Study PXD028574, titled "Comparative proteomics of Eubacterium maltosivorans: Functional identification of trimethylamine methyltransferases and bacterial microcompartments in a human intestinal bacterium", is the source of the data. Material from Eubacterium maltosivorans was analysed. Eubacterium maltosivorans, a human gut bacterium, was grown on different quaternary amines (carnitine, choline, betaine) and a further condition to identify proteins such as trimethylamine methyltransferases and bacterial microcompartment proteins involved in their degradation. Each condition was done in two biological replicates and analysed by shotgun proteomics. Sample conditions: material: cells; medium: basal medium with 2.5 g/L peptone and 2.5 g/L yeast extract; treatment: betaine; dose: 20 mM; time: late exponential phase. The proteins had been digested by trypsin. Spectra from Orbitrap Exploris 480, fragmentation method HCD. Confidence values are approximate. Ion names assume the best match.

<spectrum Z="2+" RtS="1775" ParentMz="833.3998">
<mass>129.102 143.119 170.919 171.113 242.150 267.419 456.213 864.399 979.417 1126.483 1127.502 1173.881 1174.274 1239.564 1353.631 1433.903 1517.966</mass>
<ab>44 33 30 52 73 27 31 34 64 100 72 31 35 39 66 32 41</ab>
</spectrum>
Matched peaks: 979.417 is y8, 1126.483 is y9, 1239.564 is y10, 171.113 is b2, 242.150 is b3, 143.119 is a2
Plausible peptides:
  AVAANLFDSEDNMIR (prob. 99%)
Modifications: none
Calculated monoisotopic mass: 1664.7828 Da
Mass error: +1.3 ppm
Intensity explained: 45%
Backbone bonds with an ion: 5 of 14
Observed mass: 1664.785 Da
Residues the ladder does not order: A1-V2, A4-N5, D8-R15